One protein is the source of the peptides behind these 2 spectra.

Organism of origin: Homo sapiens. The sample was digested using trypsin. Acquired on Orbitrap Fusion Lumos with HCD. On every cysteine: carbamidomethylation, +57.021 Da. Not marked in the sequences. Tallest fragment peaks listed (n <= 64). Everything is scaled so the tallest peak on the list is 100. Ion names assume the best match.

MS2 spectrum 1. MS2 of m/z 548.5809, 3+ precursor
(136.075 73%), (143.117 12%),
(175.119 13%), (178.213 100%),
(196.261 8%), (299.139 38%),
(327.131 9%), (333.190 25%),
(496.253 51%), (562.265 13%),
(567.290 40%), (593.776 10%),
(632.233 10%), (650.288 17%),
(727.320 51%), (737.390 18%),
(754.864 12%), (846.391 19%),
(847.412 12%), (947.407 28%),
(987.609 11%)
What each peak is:
- imm(Y), 136.075
- y1, 175.119
- a2, 299.139
- b2, 327.131
- y3, 333.190
- y4, 496.253
- y5, 567.290
- y6, 727.320
- y8, 947.407
Top candidate: YYQK(gg)GYCAYGTR
Certainty: 0.99
Competing matches: none

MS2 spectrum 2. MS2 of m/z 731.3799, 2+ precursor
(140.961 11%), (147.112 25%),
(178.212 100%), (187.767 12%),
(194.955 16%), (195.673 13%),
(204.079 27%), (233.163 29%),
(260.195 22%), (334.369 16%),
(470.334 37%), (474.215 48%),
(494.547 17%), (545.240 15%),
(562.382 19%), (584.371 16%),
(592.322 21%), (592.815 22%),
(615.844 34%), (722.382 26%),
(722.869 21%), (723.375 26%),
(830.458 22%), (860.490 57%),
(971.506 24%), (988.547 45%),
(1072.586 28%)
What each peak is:
- y1, 147.112
- a2, 204.079
- y2, 260.195
- y4, 470.334
- b3, 474.215
- b8(2+), 545.240
- y5, 584.371
- y9(2+), 615.844
- p-H2O(2+), 722.382
- p-NH3(2+), 722.869
- p-NH3(2+) isotope, 723.375
- y7, 860.490
- y8-NH3, 971.506
- y8, 988.547
Top candidate: CAK(gg)QFENPIIK
Certainty: 0.99
Competing matches: none

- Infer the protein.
  E3 ubiquitin-protein ligase makorin-2 (MKRN2, Q9H000).

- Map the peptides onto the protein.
  YYQKGYCAYGTR (39-50), CAKQFENPIIK (276-286).

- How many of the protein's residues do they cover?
  Residue count: 23 covered of 416 total (6%).